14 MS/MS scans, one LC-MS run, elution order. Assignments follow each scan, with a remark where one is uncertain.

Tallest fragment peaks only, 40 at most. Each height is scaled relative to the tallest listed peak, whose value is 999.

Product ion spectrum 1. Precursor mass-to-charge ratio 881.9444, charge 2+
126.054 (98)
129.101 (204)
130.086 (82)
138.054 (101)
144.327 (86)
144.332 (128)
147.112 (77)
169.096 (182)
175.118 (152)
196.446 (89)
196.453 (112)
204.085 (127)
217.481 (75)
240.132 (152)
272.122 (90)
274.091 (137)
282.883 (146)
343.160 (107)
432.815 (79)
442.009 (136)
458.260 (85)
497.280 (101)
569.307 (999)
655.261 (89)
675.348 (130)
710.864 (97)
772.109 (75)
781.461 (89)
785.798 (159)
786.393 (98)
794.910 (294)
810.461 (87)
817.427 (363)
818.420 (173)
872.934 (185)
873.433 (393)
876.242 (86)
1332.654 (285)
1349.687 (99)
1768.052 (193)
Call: SSPAAPDSNSVPRPAPGR, strong
PTMs: none
Theoretical neutral mass: 1761.8758 Da
Error: -0.9 ppm
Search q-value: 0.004
Residues whose order the peaks leave open: P6-D7, S8-R13, P14-G17
Peak assignments: y1 = 175.118, y5 = 497.280, y11++ = 569.307, y13 = 1349.687, y13++ = 675.348, y14++ = 710.864, y16++ = 794.910, b3 = 272.122, b4 = 343.160, y13-NH3 = 1332.654, y16-NH3++ = 786.393, precursor-H2O++ = 872.934, precursor-NH3++ = 873.433, PA internal = 169.096, PAA internal = 240.132

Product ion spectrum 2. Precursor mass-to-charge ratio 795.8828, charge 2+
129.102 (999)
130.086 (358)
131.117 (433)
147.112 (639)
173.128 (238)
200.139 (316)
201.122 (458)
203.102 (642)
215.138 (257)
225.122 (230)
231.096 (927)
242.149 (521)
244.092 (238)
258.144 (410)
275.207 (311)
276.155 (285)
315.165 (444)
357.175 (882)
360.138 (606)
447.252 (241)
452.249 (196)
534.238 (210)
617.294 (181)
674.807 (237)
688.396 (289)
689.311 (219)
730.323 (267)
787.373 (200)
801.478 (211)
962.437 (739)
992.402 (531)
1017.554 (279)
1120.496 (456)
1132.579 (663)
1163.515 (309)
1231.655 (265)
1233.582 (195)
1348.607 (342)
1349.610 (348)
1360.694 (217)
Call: SINISNPGSQSEETK, strong
PTMs: none
Theoretical neutral mass: 1589.7533 Da
Error: -1.4 ppm
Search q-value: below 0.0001
Residues whose order the peaks leave open: S1-I2, S5-N6, P7-T14
Peak assignments: y1 = 147.112, y9 = 962.437, y11 = 1163.515, b2 = 201.122, b3 = 315.165, y1-H2O = 129.102, y1-NH3 = 130.086, a2 = 173.128, precursor-NH3++ = 787.373, EET internal = 360.138
Probable co-eluting peptide: LQDLKEEAEEEEK (2+, m/z 795.38): b2 = 242.149, y2 = 276.155, b3 = 357.175, y4 = 534.238, y8 = 992.402, y9 = 1120.496, y10 = 1233.582, y11 = 1348.607

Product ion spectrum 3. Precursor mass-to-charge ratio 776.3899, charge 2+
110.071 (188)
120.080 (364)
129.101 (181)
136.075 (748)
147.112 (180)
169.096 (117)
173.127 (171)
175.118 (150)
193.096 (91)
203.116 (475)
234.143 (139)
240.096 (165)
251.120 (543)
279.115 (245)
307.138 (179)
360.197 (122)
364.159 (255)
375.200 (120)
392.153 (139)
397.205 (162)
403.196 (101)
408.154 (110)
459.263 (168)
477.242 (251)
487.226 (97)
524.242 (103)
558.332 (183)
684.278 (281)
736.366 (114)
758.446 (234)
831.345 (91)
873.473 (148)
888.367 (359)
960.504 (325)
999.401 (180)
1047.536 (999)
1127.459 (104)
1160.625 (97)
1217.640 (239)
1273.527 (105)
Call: GGGYGISSDTVVVNAR, weak; GGGYGLSSDTVVVNAR, weak
Peak assignments (first sequence): y1 = 175.118, y3 = 360.197, y4 = 459.263, y5 = 558.332, y7 = 758.446, y8 = 873.473, y9 = 960.504, y10 = 1047.536, y11 = 1160.625, y12 = 1217.640, b5 = 392.153, b6-H2O = 487.226, a5 = 364.159, Imm-Y = 136.075
Probable co-eluting peptide: FMEQQGFGDDYSK (2+, m/z 776.32): y1 = 147.112, y2 = 234.143, b2 = 279.115, y3 = 397.205, b3 = 408.154, y6 = 684.278, y7 = 831.345, y8 = 888.367, y11 = 1273.527

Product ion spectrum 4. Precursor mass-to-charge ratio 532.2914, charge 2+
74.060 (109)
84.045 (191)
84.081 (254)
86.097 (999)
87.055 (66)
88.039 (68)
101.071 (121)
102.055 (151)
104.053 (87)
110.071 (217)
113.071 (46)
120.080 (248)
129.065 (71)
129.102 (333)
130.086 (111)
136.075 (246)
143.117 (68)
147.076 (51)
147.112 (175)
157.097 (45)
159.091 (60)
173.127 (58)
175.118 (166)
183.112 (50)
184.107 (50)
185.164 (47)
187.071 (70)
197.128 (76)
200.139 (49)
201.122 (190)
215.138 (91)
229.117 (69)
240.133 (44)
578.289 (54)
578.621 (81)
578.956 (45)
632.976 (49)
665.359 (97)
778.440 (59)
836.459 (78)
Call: EGVIYVEVR, very strong
PTMs: none
Theoretical neutral mass: 1062.5710 Da
Error: -2.5 ppm
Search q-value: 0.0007
Residues whose order the peaks leave open: E1-G2, Y5-V8
Peak assignments: y1 = 175.118, y5 = 665.359, y6 = 778.440, b2 = 187.071, a1 = 102.055, Imm-E-H2O = 84.045, Imm-L/I = 86.097, Imm-Y = 136.075

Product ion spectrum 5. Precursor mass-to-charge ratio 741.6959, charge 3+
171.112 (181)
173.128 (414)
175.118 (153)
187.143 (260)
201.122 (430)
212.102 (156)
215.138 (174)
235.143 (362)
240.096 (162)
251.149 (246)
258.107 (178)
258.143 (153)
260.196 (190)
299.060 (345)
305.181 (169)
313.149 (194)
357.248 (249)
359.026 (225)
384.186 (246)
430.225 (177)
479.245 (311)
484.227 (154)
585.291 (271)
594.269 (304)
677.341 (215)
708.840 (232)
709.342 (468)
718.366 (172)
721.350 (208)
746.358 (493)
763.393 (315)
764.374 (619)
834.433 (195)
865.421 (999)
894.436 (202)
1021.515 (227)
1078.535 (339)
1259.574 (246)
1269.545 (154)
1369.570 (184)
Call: YVAAHGFPNTSGGVTGLDSSTGK, strong
PTMs: none
Theoretical neutral mass: 2222.0604 Da
Error: +2.5 ppm
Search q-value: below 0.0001
Residues whose order the peaks leave open: Y1-F7, P8-S11, G16-L17, T21-K23
Peak assignments: y3 = 305.181, y5 = 479.245, y6 = 594.269, y8 = 764.374, y9 = 865.421, y11 = 1021.515, y12 = 1078.535, b7 = 746.358, b13 = 1259.574, b15-H2O++ = 721.350, a2 = 235.143, a7 = 718.366, GVT internal = 258.143, PNT internal = 313.149

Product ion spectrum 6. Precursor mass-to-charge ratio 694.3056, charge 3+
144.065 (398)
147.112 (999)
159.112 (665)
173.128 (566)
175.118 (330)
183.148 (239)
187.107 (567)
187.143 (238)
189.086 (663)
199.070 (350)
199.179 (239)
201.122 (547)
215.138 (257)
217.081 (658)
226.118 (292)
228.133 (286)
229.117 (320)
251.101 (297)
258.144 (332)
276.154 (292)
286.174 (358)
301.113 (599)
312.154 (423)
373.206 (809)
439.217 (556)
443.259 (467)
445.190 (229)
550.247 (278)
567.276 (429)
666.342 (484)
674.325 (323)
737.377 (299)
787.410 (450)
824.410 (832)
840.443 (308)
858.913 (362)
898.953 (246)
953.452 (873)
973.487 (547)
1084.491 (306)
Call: DTLDYSSNTMESAVQYEK, very strong
PTMs: none
Theoretical neutral mass: 2079.8943 Da
Error: +0.3 ppm
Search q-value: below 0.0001
Residues whose order the peaks leave open: D1-T2, L3-D4, Y5-T9
Peak assignments: y1 = 147.112, y2 = 276.154, y3 = 439.217, y4 = 567.276, y5 = 666.342, y6 = 737.377, y7 = 824.410, y8 = 953.452, y9 = 1084.491, b2 = 217.081, b4 = 445.190, y2-H2O = 258.144, y4-NH3 = 550.247, b2-H2O = 199.070, b3-H2O = 312.154, a2 = 189.086, TL-CO internal = 187.143, LD-CO internal = 201.122, TL internal = 215.138, VQ internal = 228.133, LD internal = 229.117, YS internal = 251.101

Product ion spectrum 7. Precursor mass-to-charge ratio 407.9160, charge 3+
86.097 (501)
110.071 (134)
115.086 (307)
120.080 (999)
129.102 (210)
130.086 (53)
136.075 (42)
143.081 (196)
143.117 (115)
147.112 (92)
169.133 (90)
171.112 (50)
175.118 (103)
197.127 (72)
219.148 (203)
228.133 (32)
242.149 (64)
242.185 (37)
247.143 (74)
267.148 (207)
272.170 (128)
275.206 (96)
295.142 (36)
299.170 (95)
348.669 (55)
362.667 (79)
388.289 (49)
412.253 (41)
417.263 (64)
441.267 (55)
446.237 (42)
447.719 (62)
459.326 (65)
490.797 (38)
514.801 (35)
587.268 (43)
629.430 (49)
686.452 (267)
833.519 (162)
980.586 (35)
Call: AAVFFGGLAIKK, very strong
PTMs: none
Theoretical neutral mass: 1220.7281 Da
Error: -1.6 ppm
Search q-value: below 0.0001
Residues whose order the peaks leave open: G7-L8
Peak assignments: y1 = 147.112, y2 = 275.206, y3 = 388.289, y4 = 459.326, y6 = 629.430, y7 = 686.452, y8 = 833.519, y8++ = 417.263, y9 = 980.586, y9++ = 490.797, b2 = 143.081, b3 = 242.149, y1-H2O = 129.102, y1-NH3 = 130.086, a2 = 115.086, AV-CO internal = 143.117, AV internal = 171.112, VF-CO internal = 219.148, GGL internal = 228.133, IK internal = 242.185, VF internal = 247.143, FF-CO internal = 267.148, FF internal = 295.142, GGLA internal = 299.170, Imm-L/I = 86.097, Imm-F = 120.080

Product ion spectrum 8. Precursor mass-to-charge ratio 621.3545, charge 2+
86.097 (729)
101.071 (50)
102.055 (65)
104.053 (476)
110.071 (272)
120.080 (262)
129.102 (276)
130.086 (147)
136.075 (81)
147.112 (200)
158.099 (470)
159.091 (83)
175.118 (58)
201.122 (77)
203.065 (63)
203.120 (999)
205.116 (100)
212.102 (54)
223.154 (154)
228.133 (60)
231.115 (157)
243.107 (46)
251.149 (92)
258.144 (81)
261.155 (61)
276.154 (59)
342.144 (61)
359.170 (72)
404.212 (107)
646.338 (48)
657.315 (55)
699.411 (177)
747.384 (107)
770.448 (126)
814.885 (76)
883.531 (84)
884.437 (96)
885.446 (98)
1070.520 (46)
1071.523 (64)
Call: NPFLAPVTLNR, very strong
PTMs: none
Theoretical neutral mass: 1240.6928 Da
Error: +1.3 ppm
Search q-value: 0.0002
Residues whose order the peaks leave open: N1-P2, P6-N10
Peak assignments: y1 = 175.118, y6 = 699.411, y7 = 770.448, y8 = 883.531, b2 = 212.102, b3 = 359.170, b3-NH3 = 342.144, Imm-L/I = 86.097, Imm-F = 120.080
Probable co-eluting peptide: MVSDINGAWHTLEGAEK (3+, m/z 619.96): y1 = 147.112, b2 = 231.115, y2 = 276.154, y4 = 404.212, y6 = 646.338, y7 = 747.384, y8 = 884.437, y9 = 1070.520

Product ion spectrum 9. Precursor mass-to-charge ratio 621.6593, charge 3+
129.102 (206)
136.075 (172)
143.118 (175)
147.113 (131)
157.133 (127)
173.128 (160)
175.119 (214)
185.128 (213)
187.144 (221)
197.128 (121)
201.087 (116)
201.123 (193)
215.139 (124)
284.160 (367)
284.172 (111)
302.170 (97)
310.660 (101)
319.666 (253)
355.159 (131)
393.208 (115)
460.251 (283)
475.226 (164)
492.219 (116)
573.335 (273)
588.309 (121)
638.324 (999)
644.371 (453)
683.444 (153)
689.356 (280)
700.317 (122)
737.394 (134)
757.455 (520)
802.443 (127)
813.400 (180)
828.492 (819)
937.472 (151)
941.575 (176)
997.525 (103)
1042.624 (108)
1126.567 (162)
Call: NPFFHGIIAEVPEQHK, very strong
PTMs: none
Theoretical neutral mass: 1861.9475 Da
Error: +4.6 ppm
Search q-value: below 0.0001
Residues whose order the peaks leave open: N1-G6, P12-Q14
Peak assignments: y1 = 147.113, y2 = 284.172, y5 = 638.324, y5++ = 319.666, y6 = 737.394, y8 = 937.472, b6 = 700.317, b7 = 813.400, b9 = 997.525, b10 = 1126.567, y1-H2O = 129.102, y5-H2O++ = 310.660, PEQ internal = 355.159, PEQH internal = 492.219
Probable co-eluting peptide: LSTIALALGVER (2+, m/z 621.88): y1 = 175.119, b2 = 201.123, b3 = 302.170, y4 = 460.251, y5 = 573.335, y6 = 644.371, y7 = 757.455, y8 = 828.492, y9 = 941.575, y10 = 1042.624

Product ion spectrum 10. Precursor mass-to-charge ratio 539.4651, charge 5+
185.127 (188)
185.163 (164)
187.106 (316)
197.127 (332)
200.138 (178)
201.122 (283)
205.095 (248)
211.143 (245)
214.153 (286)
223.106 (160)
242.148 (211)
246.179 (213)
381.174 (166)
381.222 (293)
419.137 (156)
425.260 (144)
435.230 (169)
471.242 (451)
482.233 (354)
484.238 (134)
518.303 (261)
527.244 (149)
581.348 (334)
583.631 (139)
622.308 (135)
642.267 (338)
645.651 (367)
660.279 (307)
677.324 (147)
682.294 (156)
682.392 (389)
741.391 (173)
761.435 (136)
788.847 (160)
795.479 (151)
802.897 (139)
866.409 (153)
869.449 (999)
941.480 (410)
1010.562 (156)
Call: QISSEDVADMHNILSEYHQHIVK, strong
PTMs: none
Theoretical neutral mass: 2692.2915 Da
Error: -0.9 ppm
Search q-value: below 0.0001
Residues whose order the peaks leave open: Q1-I2, S3-D6, A8-D9, M10-Y17, H18-I21, V22-K23
Peak assignments: y2 = 246.179, y6 = 761.435, y6++ = 381.222, y14+++ = 583.631, y16+++ = 645.651, b2 = 242.148, b6 = 660.279, b5-H2O = 527.244, b6-H2O = 642.267, a2 = 214.153, SSED internal = 419.137
Probable co-eluting peptide: FGAESLSQLTGVLHR (3+, m/z 538.96): b2 = 205.095, y3 = 425.260, y5 = 581.348, y6 = 682.392, y7 = 795.479, y9 = 1010.562

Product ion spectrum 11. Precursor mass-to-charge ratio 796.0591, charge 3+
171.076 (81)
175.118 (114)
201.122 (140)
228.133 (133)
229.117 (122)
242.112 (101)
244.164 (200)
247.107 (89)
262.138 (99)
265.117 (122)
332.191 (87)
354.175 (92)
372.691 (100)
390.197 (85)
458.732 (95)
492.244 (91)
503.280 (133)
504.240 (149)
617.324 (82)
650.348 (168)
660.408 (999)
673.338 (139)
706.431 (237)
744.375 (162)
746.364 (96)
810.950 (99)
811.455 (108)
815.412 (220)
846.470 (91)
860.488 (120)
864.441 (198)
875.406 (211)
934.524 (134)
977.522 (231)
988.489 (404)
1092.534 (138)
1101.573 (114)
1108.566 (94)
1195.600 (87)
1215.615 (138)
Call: RQPYQAATSTSSMLDVFLQDK, very strong
PTMs: none
Theoretical neutral mass: 2385.1635 Da
Error: -3.3 ppm
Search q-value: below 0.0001
Residues whose order the peaks leave open: R1-Q5, S9-S11, D15-V16, D20-K21
Peak assignments: y2 = 262.138, y3 = 390.197, y4 = 503.280, y5 = 650.348, y7 = 864.441, y8 = 977.522, y9 = 1108.566, y10 = 1195.600, b5 = 673.338, b6 = 744.375, b6++ = 372.691, b7 = 815.412, b8++ = 458.732, FLQD internal = 504.240

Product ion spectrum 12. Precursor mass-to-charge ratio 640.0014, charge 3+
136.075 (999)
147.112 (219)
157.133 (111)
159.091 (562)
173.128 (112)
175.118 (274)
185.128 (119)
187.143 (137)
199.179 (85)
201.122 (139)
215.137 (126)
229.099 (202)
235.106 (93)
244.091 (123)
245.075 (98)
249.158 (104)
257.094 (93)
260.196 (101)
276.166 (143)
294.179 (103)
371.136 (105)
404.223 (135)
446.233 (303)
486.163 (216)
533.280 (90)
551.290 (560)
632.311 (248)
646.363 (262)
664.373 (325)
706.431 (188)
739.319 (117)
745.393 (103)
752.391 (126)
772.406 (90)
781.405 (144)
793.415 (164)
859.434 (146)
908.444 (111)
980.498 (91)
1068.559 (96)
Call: GHAAPVLYAAWAETGYLK, strong
PTMs: none
Theoretical neutral mass: 1916.9785 Da
Error: +2.0 ppm
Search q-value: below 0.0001
Residues whose order the peaks leave open: G1-V6, Y8-W11, A12-Y16
Peak assignments: y1 = 147.112, y2 = 260.196, y7 = 781.405, b6 = 533.280, b7 = 646.363, Imm-Y = 136.075, Imm-W = 159.091

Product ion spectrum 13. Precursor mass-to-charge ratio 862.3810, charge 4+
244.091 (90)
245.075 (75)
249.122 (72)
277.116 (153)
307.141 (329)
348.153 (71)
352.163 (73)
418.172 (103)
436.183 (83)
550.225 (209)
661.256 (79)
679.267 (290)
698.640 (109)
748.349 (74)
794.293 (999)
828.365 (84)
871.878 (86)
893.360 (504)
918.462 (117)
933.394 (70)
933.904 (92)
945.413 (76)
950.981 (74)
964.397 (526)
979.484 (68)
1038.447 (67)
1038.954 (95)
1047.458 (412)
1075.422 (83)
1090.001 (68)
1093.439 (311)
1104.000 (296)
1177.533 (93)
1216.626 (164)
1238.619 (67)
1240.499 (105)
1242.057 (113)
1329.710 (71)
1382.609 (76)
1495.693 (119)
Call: FGFSC[Carbamidomethyl]LGGTDSVKHENEIDLFEAVDENEC[Carbamidomethyl]K, strong
PTMs: carbamidomethylation on C5 and carbamidomethylation on C29
Theoretical neutral mass: 3445.5079 Da
Error: -3.8 ppm
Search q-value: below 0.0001
Residues whose order the peaks leave open: F1-F3, S4-D19, C29-K30
Peak assignments: y2 = 307.141, y3 = 436.183, y4 = 550.225, y5 = 679.267, y6 = 794.293, y7 = 893.360, y8 = 964.397, y9 = 1093.439, y10 = 1240.499, b3 = 352.163, b19++ = 1047.458, b19+++ = 698.640, b20++ = 1104.000, b21++ = 1177.533, b22++ = 1242.057, b22+++ = 828.365, y3-H2O = 418.172, y5-H2O = 661.256, y9-H2O = 1075.422, b19-H2O++ = 1038.447, b19-NH3++ = 1038.954, EN internal = 244.091, DE internal = 245.075, FE-CO internal = 249.122, FE internal = 277.116, FEA internal = 348.153

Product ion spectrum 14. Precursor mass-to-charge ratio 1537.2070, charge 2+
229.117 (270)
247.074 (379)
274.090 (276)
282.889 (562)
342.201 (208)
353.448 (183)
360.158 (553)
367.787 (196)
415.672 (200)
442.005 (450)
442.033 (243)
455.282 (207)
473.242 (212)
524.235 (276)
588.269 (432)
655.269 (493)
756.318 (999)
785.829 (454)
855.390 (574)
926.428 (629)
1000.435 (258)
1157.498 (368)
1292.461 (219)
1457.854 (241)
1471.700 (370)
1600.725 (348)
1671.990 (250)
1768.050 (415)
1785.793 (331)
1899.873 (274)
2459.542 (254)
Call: MDLIDLEDETIDAEVMNSLAVTMDDFK, strong
PTMs: none
Theoretical neutral mass: 3072.3865 Da
Error: +4.2 ppm
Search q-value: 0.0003
Residues whose order the peaks leave open: M1-D2, L6-I11, D12-L19, D24-K27
Peak assignments: y4 = 524.235, y5 = 655.269, y6 = 756.318, y7 = 855.390, y8 = 926.428, y16 = 1785.793, b2 = 247.074, b3 = 360.158, b4 = 473.242, b5 = 588.269, b10-H2O = 1157.498, DL internal = 229.117, DLI internal = 342.201

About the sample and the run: In terms of species, the sample is from Sparus aurata. Sample details: material: skin mucus; treatment: hypoxia. Proteolytic enzyme: trypsin. These spectra were measured on Q Exactive.